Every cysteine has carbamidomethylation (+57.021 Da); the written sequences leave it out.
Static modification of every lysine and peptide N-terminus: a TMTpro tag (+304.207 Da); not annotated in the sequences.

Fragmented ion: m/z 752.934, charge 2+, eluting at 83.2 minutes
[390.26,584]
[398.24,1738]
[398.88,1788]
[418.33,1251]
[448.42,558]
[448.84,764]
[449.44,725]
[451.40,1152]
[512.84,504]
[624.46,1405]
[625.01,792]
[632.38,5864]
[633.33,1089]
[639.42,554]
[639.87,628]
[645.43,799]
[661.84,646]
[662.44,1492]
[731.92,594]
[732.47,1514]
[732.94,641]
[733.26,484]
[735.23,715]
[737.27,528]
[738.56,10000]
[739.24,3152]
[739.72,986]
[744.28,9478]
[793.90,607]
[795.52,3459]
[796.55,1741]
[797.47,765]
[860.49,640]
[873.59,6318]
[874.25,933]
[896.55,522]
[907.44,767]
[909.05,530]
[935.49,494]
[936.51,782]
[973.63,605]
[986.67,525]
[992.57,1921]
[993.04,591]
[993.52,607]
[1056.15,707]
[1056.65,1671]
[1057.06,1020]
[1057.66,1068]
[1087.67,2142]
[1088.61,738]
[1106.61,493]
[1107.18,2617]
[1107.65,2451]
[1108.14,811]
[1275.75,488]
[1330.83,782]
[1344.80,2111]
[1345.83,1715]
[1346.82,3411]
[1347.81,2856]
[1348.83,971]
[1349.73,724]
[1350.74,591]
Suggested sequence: INLIDLAGSER
Match confidence: 99%
PTMs: only the fixed ones
Theoretical neutral mass: 1503.8581 Da
Backbone bonds with an ion: 6 of 10
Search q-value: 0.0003
Protein's organism: Homo sapiens
Precursor neutral mass: 1503.853 Da
Stretches of unproven order: I4-D5, A7-E10
What each peak is:
[390.26,584] <a1>
[398.24,1738] <?>
[398.88,1788] <?>
[418.33,1251] <b1>
[448.42,558] <?>
[448.84,764] <?>
[449.44,725] <?>
[451.40,1152] <?>
[512.84,504] <?>
[624.46,1405] <?>
[625.01,792] <?>
[632.38,5864] <y6>
[633.33,1089] <y6+i>
[639.42,554] <?>
[639.87,628] <?>
[645.43,799] <b3>
[661.84,646] <?>
[662.44,1492] <?>
[731.92,594] <?>
[732.47,1514] <?>
[732.94,641] <?>
[733.26,484] <?>
[735.23,715] <?>
[737.27,528] <?>
[738.56,10000] <?>
[739.24,3152] <?>
[739.72,986] <?>
[744.28,9478] <parent-18^2>
[793.90,607] <?>
[795.52,3459] <?>
[796.55,1741] <?>
[797.47,765] <?>
[860.49,640] <y8>
[873.59,6318] <b5>
[874.25,933] <?>
[896.55,522] <?>
[907.44,767] <?>
[909.05,530] <?>
[935.49,494] <?>
[936.51,782] <?>
[973.63,605] <y9>
[986.67,525] <b6>
[992.57,1921] <?>
[993.04,591] <?>
[993.52,607] <?>
[1056.15,707] <?>
[1056.65,1671] <?>
[1057.06,1020] <?>
[1057.66,1068] <?>
[1087.67,2142] <y10>
[1088.61,738] <y10+i>
[1106.61,493] <?>
[1107.18,2617] <?>
[1107.65,2451] <?>
[1108.14,811] <?>
[1275.75,488] <?>
[1330.83,782] <b10>
[1344.80,2111] <?>
[1345.83,1715] <?>
[1346.82,3411] <?>
[1347.81,2856] <?>
[1348.83,971] <?>
[1349.73,724] <?>
[1350.74,591] <?>

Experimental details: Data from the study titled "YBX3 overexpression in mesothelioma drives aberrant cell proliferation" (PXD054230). Material from Homo sapiens was analysed. The sample: material: cultured cells; extract: OOPS interface (RNA-bound proteins); mixed conditions: mesothelioma patient-derived cell lines 7T, 8T, 13T and healthy primary control cells. The digesting enzyme was trypsin. The fragmentation method was CID, and the measurements were made on Orbitrap Fusion Lumos. Fragment m/z values are accurate only to about 0.5.